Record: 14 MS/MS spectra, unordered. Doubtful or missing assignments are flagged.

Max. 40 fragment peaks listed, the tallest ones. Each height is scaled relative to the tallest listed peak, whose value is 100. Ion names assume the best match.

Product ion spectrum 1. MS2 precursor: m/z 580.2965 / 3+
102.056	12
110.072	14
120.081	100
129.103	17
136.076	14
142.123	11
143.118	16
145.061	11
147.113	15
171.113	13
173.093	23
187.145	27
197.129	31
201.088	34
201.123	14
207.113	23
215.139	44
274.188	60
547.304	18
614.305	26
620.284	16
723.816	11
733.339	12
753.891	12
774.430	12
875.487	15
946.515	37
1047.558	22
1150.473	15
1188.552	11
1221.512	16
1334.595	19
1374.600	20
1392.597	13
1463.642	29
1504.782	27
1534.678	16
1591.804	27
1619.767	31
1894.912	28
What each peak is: 274.19 y2 +VR | 1504.78 y13 | 1591.80 y14 +S | 733.34 b13^2 | 207.11 a2 | 102.06 immonium E | 120.08 immonium F
Potential peptides:
- FSSFSVREPEAIDVR | low

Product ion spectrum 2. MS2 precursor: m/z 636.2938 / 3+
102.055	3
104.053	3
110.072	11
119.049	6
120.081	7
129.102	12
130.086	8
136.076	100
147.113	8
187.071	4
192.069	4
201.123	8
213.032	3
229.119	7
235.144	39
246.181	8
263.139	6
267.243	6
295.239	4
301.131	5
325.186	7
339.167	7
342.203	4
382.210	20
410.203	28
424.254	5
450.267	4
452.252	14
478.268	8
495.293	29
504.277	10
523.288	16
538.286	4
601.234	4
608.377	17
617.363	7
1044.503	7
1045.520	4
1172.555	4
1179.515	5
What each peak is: 147.11 y1 +K | 246.18 y2 +V | 538.29 y4 +YE | 1044.50 y8 | 1172.56 y9 +Q | 263.14 b2 +YV | 129.10 y1-H2O | 130.09 y1-NH3 | 235.14 a2 | 201.12 internal EV-CO | 229.12 internal EV | 301.13 internal YH | 102.06 immonium E | 104.05 immonium M | 110.07 immonium H | 120.08 immonium F | 136.08 immonium Y
Potential peptides:
- YVGDYHQFMEVYEVK | fairly high
Calculated mass: 1905.8607 Da
Backbone bonds with an ion: 6 of 14

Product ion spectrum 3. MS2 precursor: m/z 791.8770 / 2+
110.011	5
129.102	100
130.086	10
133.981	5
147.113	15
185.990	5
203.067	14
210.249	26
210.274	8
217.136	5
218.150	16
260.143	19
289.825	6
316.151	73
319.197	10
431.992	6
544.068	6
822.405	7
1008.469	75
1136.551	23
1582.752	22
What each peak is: 147.11 y1 +K | 218.15 y2 +A | 319.20 y3 +T | 822.41 y7 | 1008.47 y9 +GE | 203.07 b2 +SD | 316.15 b3 +I | 129.10 y1-H2O | 130.09 y1-NH3 | 1582.75 precursor | 260.14 internal MK
Potential peptides:
- SDIMKGEEISC[+71.0371]TAK | fairly high

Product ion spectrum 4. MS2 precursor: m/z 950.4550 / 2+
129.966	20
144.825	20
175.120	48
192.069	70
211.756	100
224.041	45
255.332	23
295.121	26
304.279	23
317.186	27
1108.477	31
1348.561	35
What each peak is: 175.12 y1 +R | 1108.48 b9
Potential peptides:
- MVYREGQEDVIQYNR | low

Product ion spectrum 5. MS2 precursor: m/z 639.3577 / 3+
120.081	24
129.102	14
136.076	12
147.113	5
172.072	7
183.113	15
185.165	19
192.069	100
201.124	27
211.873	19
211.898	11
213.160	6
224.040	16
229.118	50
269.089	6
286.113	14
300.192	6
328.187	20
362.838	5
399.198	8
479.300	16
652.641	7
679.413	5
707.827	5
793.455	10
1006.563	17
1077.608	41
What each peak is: 147.11 y1 +K | 479.30 y4 +GFK | 679.41 y6 +TV | 793.46 y7 +N | 1006.56 y9 +NV | 1077.61 y10 +A | 229.12 b2 +LD | 328.19 b3 +V | 129.10 y1-H2O | 201.12 a2 | 300.19 a3 | 172.07 internal GN | 185.17 internal VI-CO | 213.16 internal VI | 286.11 internal GNN | 399.20 internal IGNN | 120.08 immonium F
Potential peptides:
- LDVIGNNIANVNTVGFKK | fairly high
Calculated mass: 1915.0527 Da
Backbone bonds with an ion: 8 of 17

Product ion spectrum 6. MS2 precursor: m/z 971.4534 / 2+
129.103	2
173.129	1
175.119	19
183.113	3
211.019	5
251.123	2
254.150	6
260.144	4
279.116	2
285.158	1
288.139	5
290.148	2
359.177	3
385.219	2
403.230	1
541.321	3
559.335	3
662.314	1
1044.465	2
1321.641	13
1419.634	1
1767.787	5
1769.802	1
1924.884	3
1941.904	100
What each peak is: 175.12 y1 +R | 290.15 y2 +D | 403.23 y3 +L | 559.34 y4 +R | 1321.64 y10 | 288.14 b2 +LC[+71.0371] | 359.18 b3 +A | 1767.79 b14 | 385.22 y3-H2O | 541.32 y4-H2O | 1044.47 y8-NH3 | 1419.63 y11-NH3 | 260.14 a2 | 1941.90 precursor
Potential peptides:
- LC[+71.0371]AFDFIEEEDRLDR | fairly high

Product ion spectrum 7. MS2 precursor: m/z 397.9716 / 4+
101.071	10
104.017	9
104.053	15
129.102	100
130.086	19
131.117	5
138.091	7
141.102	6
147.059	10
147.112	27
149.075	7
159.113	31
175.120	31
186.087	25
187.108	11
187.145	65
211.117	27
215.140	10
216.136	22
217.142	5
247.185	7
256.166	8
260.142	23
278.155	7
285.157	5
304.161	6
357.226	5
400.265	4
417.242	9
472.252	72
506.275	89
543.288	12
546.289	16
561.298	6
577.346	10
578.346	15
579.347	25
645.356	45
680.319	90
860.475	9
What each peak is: 175.12 y1 +R | 304.16 y2 +E | 417.24 y3 +I | 546.29 y4 +E | 645.36 y5 +V | 860.48 y7 +SK | 357.23 b3 +RLS | 472.25 b4 +D | 543.29 b5 +A
Potential peptides:
- RLSDASVSKVEIER | high
Calculated mass: 1587.8580 Da
Backbone bonds with an ion: 9 of 13

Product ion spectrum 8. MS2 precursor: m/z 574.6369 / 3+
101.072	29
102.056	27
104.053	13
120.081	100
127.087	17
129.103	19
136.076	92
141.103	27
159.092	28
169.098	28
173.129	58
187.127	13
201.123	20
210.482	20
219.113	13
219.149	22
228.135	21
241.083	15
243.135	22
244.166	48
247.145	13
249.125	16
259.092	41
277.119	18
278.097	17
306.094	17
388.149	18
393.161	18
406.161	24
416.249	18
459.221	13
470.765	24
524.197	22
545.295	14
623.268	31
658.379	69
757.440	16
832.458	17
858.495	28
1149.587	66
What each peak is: 244.17 y2 +PK | 416.25 y4 +TA | 545.30 y5 +E | 658.38 y6 +I | 757.44 y7 +V | 858.50 y8 +T | 306.09 b2 +MC[+71.0371] | 524.20 b4 +FA | 623.27 b5 +V | 129.10 y1-H2O | 278.10 a2 | 393.16 internal C[+71.0371]FA | 101.07 immonium Q | 102.06 immonium E | 104.05 immonium M | 120.08 immonium F
Potential peptides:
- MC[+71.0371]FAVLQTVIETAPK | fairly high

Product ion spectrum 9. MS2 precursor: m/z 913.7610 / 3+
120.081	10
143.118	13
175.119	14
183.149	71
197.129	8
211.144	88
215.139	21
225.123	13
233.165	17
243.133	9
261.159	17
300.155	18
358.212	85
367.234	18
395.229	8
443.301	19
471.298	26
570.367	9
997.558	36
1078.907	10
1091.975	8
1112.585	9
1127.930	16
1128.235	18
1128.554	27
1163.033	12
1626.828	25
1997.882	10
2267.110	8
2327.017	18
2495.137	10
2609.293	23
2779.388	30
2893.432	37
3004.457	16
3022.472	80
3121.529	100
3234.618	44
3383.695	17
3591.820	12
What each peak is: 175.12 y1 +R | 2327.02 y20 | 243.13 b2 +EL | 300.16 b3 +G | 225.12 b2-H2O | 395.23 b4-H2O | 215.14 a2
Potential peptides:
- ELGIAANAMEALC[+71.0371]DQKDEM[+15.9949]EMIAR | very low
- ELGIAANAMEALC[+71.0371]DQKDEMEM[+15.9949]IAR | very low
- ELGIAANAM[+15.9949]EALC[+71.0371]DQKDEMEMIAR | very low

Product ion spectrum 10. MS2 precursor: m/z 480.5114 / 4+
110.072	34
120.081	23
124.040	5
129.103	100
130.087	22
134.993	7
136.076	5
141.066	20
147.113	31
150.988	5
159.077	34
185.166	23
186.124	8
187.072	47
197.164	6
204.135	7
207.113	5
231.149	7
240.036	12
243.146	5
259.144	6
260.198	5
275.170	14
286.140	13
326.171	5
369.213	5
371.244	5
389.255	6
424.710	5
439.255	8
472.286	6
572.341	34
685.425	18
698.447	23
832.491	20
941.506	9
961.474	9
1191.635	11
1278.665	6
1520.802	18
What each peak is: 147.11 y1 +K | 260.20 y2 +I | 698.45 y6 | 1191.64 y11 | 1278.67 y12 +S | 1520.80 y15 +GGK | 187.07 b2 +GE | 286.14 b3 +V | 129.10 y1-H2O | 130.09 y1-NH3 | 159.08 a2 | 243.15 internal GGK | 326.17 internal PVE | 439.26 internal PVEL | 110.07 immonium H
Potential peptides:
- GEVIGGKSPDSGHPVELIK | fairly high
Calculated mass: 1918.0160 Da
Backbone bonds with an ion: 8 of 18

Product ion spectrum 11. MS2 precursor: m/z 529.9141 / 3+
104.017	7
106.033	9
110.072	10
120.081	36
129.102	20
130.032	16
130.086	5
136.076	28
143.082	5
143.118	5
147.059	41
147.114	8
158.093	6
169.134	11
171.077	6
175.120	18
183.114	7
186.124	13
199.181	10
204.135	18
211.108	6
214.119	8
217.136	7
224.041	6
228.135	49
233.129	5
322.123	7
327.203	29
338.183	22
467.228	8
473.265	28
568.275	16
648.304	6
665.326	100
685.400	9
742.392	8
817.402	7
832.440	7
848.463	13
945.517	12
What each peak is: 175.12 y1 +R | 338.18 y2 +Y | 467.23 y3 +E | 568.28 y4 +T | 665.33 y5 +P | 228.14 b2 +IN | 327.20 b3 +V | 158.09 y1-NH3 | 648.30 y5-NH3 | 211.11 b2-NH3 | 186.12 internal NV-CO | 214.12 internal NV | 322.12 internal FC[+71.0371] | 120.08 immonium F | 136.08 immonium Y
Potential peptides:
- INVFC[+71.0371]C[+71.0371]TPTEYR | fairly high

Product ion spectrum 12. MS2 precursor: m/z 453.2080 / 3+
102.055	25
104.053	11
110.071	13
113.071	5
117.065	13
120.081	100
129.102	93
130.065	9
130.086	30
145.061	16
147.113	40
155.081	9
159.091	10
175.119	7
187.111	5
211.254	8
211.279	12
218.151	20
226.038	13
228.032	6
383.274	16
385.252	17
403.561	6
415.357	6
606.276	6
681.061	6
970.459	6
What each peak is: 147.11 y1 +K | 218.15 y2 +A | 145.06 b2 +SG | 129.10 y1-H2O | 130.09 y1-NH3 | 117.07 a2 | 102.06 immonium E | 104.05 immonium M | 120.08 immonium F | 159.09 immonium W
Potential peptides:
- SGM(+15.99)KEEFEWAK | fairly high
Calculated mass: 1356.6020 Da
Backbone bonds with an ion: 3 of 10

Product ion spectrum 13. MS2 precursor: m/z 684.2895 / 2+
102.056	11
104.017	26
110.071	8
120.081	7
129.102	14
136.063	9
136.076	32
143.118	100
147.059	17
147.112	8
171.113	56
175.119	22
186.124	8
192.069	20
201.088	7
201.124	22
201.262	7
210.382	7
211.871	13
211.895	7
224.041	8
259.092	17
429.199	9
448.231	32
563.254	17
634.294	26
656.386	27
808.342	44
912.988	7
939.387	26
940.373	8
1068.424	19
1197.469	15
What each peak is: 175.12 y1 +R | 448.23 y3 +SW | 563.25 y4 +D | 634.29 y5 +A | 808.34 y6 +C[+71.0371] | 939.39 y7 +M | 1068.42 y8 +E | 1197.47 y9 +E | 171.11 b2 +GL | 429.20 b4 +EE | 143.12 a2 | 259.09 internal EE | 102.06 immonium E
Potential peptides:
- GLEEMC[+71.0371]ADSWR | fairly high

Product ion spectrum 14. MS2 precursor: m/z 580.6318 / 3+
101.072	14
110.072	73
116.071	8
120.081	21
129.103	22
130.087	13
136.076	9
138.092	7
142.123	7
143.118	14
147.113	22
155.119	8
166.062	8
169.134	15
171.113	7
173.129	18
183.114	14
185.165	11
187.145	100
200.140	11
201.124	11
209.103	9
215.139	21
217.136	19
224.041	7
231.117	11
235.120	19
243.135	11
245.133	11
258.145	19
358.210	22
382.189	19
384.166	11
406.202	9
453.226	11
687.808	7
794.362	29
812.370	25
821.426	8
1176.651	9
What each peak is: 147.11 y1 +K | 358.21 y3 +PN | 215.14 b2 +TI | 129.10 y1-H2O | 130.09 y1-NH3 | 187.15 a2 | 382.19 internal LHM | 110.07 immonium H
Potential peptides:
- TISESPLHMVIC[+71.0371]PNK | low

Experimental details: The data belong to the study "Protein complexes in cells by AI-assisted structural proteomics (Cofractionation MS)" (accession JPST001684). Species sampled: Bacillus subtilis subsp. subtilis str. 168. The study maps protein–protein interactions in Bacillus subtilis by combining in-cell crosslinking MS, co-fractionation MS and AlphaFold-Multimer structure prediction. In this co-fractionation dataset, lysates of cells crosslinked in vivo with DSSO and of untreated cells (three replicates each) were separated by size exclusion chromatography and fractions analysed by label-free LC-MS/MS to compare co-elution profiles. Proteins were digested with trypsin. Note that the instrument was Q Exactive.